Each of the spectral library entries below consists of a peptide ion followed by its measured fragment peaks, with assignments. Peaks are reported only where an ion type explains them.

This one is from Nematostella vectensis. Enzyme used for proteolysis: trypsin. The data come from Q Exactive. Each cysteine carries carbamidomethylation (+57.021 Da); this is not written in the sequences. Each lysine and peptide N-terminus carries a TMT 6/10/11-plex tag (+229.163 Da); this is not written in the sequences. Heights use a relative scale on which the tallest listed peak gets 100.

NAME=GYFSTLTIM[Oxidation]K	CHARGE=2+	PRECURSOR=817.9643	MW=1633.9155
m/z                  RelativeIntensity    assignment
--------------------------------------------------------------
120.08               8                    Imm-F
136.08               11                   Imm-Y
230.17               34                   cleaved tag
287.19               4                    b1
376.28               15                   y1
422.26               7                    a2
450.25               9                    b2
459.31               8                    y2-CH4SO
569.33               5                    a3
572.39               6                    y3-CH4SO
597.32               4                    b3
673.44               4                    y4-CH4SO
785.40               6                    b5
785.96               100                  parent-CH4SO(2+)
898.48               6                    b6
974.60               4                    y7-CH4SO
999.53               10                   b7
1084.62              6                    a8
1094.60              6                    b8-H2O
1112.61              7                    b8
END
Probability correct: 0.99

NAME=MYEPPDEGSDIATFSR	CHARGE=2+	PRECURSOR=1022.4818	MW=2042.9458
m/z                  RelativeIntensity    assignment
--------------------------------------------------------------
175.12               38                   y1
230.17               100                  cleaved tag
333.21               28                   a1
361.21               64                   b1
496.28               17                   a2
524.27               43                   b2
581.31               12                   y5
625.32               39                   a3
653.31               98                   b3
694.39               59                   y6
696.32               15                   y13(2+)
750.37               12                   b4
809.42               37                   y7
953.47               22                   y9
962.45               15                   b6
1013.47              12                   parent-H2O(2+)
1082.51              33                   y10
1197.53              15                   y11
1294.57              14                   y12
1350.56              12                   b10
1391.64              100                  y13
END
Probability correct: 0.99

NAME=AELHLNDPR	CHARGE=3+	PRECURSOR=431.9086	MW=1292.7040
m/z                  RelativeIntensity    assignment
--------------------------------------------------------------
102.05               2                    Imm-E
110.07               84                   Imm-H
112.09               3                    Imm-R-NH3
158.09               3                    y1-NH3
175.12               35                   y1
223.15               3                    internal LH-CO
228.13               2                    internal LN
230.17               5                    cleaved tag
251.15               5                    internal LH
254.16               4                    y2-H2O
272.17               100                  y2
273.21               2                    a1
301.21               4                    b1
343.16               2                    internal LND
402.25               5                    a2
430.25               29                   b2
480.22               4                    internal HLND
515.34               7                    a3
543.33               43                   b3
614.32               1                    y5
652.40               23                   a4
680.39               37                   b4
793.47               4                    b5
907.52               4                    b6
1005.51              2                    b7-NH3
1022.54              7                    b7
END
Probability correct: 0.99

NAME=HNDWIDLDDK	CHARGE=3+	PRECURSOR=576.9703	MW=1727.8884
m/z                  RelativeIntensity    assignment
--------------------------------------------------------------
110.07               3                    Imm-H
159.09               48                   Imm-W
201.12               11                   internal ID-CO
229.12               5                    internal ID
230.17               20                   cleaved tag
241.14               4                    b2(2+)
290.14               2                    b3-NH3(2+)
367.23               8                    b1
376.27               28                   y1
481.27               4                    b2
491.30               23                   y2
588.32               2                    y3-H2O
596.30               100                  b3
606.33               26                   y3
719.41               11                   y4
754.38               26                   a4
764.37               3                    b4-H2O
782.38               36                   b4
816.43               2                    y5-H2O
834.44               21                   y5
867.46               2                    a5
895.46               3                    b5
947.52               3                    y6
1010.48              12                   b6
END
Probability correct: 0.99

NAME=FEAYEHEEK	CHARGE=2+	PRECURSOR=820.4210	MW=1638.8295
m/z                  RelativeIntensity    assignment
--------------------------------------------------------------
110.07               21                   Imm-H
230.17               100                  cleaved tag
349.24               7                    a1
376.27               35                   y1
377.24               13                   b1
505.32               18                   y2
506.28               26                   b2
577.32               23                   b3
634.36               13                   y3
740.38               13                   b4
771.42               25                   y4
811.41               10                   parent-H2O(2+)
869.42               25                   b5
900.45               7                    y5
1006.48              12                   b6
1063.52              12                   y6
1134.56              13                   y7
1135.52              15                   b7
1263.60              11                   y8
1264.56              9                    b8
END
Probability correct: 0.99